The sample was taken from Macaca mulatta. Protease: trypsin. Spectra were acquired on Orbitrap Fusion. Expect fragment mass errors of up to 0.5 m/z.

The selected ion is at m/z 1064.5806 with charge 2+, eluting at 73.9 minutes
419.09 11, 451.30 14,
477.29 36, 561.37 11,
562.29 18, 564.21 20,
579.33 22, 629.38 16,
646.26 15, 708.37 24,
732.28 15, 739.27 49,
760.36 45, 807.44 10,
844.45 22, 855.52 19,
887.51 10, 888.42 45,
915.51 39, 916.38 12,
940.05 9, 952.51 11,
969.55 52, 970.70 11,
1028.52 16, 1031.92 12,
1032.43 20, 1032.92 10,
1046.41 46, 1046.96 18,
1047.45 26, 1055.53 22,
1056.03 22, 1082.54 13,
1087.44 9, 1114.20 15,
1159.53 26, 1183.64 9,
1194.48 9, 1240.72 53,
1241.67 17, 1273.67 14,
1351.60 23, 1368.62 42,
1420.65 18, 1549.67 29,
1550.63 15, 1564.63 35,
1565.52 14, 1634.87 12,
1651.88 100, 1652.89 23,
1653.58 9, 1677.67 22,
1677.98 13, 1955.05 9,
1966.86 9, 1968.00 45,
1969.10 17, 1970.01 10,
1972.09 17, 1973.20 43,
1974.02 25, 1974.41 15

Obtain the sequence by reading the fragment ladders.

From precursor m/z 1064.5806 and charge 2+, the neutral mass comes to 2127.147 Da.

Stepping through the y ions from the C-terminus, beginning from water plus a proton (19.018):
y1 451.30: +432.28 = K(+304.21)
y2 579.33: +128.03 = Q
y3 708.37: +129.04 = E
y4 855.52: +147.15 = F
y5 969.55: +114.03 = N
y6 1082.54: +112.99 = L/I
y7 1183.64: +101.10 = T
y8 1240.72: +57.08 = G
y9 1368.62: +127.90 = Q
y11 1564.63: +196.01 = a gap, perhaps P + V
y12 1651.88: +87.25 = S
From the last y ion to the intact peptide (MH+): 476.27 = a gap, perhaps A + T, or D + G, after taking off the terminal +304.21

For the b series, read from the N-terminus and start from a proton (1.007):
b2 477.29: +476.28 = a gap, perhaps A + T, or D + G, after taking off the terminal +304.21
b3 564.21: +86.92 = S
b5 760.36: +196.15 = a gap, perhaps P + V
b6 888.42: +128.06 = Q
b8 1046.41: +157.99 = a gap, perhaps A + S, or G + T
b9 1159.53: +113.12 = L/I
b10 1273.67: +114.14 = N
b11 1420.65: +146.98 = F
b12 1549.67: +129.02 = E
b13 1677.67: +128.00 = Q
(MH+ - H2O) less the final b ion: 432.47 = K(+304.21)

These steps get as far as [gap 476.28]S[gap 196.15]QGTLNFEQK(+304.21), leaving the gaps open. I and L are not distinguished.

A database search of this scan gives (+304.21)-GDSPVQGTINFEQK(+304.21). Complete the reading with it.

476.28 Da is (+304.21)-GD, whose residues add up to 476.256.
196.15 Da is PV, whose residues add up to 196.121.
Whole peptide: calculated 2127.146 Da, measured 2127.147.

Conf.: near certain
Peak annotations: y1 451.30 | b2 477.29 | y2-H2O 561.37 | y2-NH3 562.29 | b3 564.21 | y2 579.33 | y3 708.37 | a5 732.28 | b5 760.36 | y4 855.52 | b6 888.42 | y5-NH3 952.51 | y5 969.55 | y5 iso1 970.70 | b8-H2O 1028.52 | b8 1046.41 | parent-H2O++ 1055.53 | y6 1082.54 | b9 1159.53 | y7 1183.64 | y8 1240.72 | y8 iso1 1241.67 | b10 1273.67 | y9-NH3 1351.60 | y9 1368.62 | b11 1420.65 | b12 1549.67 | b12 iso1 1550.63 | y11 1564.63 | y11 iso1 1565.52 | y12-NH3 1634.87 | y12 1651.88 | y12 iso1 1652.89 | b13 1677.67